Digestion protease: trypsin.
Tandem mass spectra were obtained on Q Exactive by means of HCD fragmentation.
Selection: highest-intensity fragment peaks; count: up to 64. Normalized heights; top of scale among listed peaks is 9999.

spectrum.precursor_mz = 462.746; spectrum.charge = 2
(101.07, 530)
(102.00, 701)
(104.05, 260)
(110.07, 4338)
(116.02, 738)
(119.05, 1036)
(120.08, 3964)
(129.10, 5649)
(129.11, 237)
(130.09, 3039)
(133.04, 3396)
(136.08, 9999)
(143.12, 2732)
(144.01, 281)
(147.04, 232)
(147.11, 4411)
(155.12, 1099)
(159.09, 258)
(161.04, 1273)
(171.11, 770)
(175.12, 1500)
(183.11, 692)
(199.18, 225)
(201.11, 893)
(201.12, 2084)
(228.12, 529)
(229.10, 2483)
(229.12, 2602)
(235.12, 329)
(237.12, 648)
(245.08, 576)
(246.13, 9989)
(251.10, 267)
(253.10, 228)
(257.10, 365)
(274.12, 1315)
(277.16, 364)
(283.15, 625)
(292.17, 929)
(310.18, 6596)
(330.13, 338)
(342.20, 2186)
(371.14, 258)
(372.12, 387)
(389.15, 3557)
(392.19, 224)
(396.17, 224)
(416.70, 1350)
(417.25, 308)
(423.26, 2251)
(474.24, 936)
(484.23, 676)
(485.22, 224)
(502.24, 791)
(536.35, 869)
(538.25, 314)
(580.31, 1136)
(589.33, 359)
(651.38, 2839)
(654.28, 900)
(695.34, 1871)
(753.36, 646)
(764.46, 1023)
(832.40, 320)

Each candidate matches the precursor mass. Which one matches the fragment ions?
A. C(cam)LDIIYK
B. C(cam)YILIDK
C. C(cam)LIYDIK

Select A (C(cam)LDIIYK).

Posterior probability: 99%
Fragment assignments: {"y(1)": 147.11, "y(2)": 310.18, "y(3)": 423.26, "y(4)": 536.35, "y(5)": 651.38, "y(6)": 764.46, "b(2)": 274.12, "b(3)": 389.15, "b(4)": 502.24, "y(1)-H2O": 129.10, "y(1)-NH3": 130.09, "y(2)-H2O": 292.17, "b(3)-H2O": 371.14, "b(4)-H2O": 484.23, "a(1)": 133.04, "a(2)": 246.13, "a(4)": 474.24, "int(LD-CO)": 201.12, "int(LD)": 229.12, "int(IY)": 277.16, "int(LDI)": 342.20, "imm Y": 136.08}